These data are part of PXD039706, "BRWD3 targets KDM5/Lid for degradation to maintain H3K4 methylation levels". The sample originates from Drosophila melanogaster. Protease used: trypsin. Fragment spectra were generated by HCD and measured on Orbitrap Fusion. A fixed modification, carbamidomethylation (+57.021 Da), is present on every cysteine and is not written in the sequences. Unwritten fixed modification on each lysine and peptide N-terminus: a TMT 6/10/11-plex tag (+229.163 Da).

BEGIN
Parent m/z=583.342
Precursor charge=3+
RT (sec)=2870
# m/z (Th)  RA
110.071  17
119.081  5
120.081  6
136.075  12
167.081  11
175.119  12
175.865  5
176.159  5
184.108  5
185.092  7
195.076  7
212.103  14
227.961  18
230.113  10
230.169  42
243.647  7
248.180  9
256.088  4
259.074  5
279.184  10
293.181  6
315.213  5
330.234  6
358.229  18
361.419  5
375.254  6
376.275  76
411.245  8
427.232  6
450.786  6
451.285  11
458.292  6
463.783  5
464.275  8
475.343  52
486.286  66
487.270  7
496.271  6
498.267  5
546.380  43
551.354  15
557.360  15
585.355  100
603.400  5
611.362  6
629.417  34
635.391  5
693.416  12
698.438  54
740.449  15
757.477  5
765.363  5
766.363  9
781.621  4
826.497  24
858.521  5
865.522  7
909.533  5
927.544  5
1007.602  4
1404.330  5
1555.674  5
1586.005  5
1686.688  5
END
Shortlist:
#1 QQVIQTQM[Oxidation]AVK (confidence 99%)
PTMs: oxidation on M8; Molecular formula: C70[13C]8H136N18[15N]2O22S; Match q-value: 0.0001; Stretches of unproven order: none
What each peak is:
585.355 b3
376.275 y1
486.286 b2
698.438 b4
475.343 y2
546.380 y3
230.169 whole tag
629.417 y4-CH4SO
826.497 b5
358.229 b1
557.360 a3
212.103 int(QT-H2O)
693.416 y4
230.113 int(QT)
411.245 y5++
330.234 a1
458.292 a2
927.544 b6
909.533 b6-H2O
757.477 y5-CH4SO
858.521 y6-CH4SO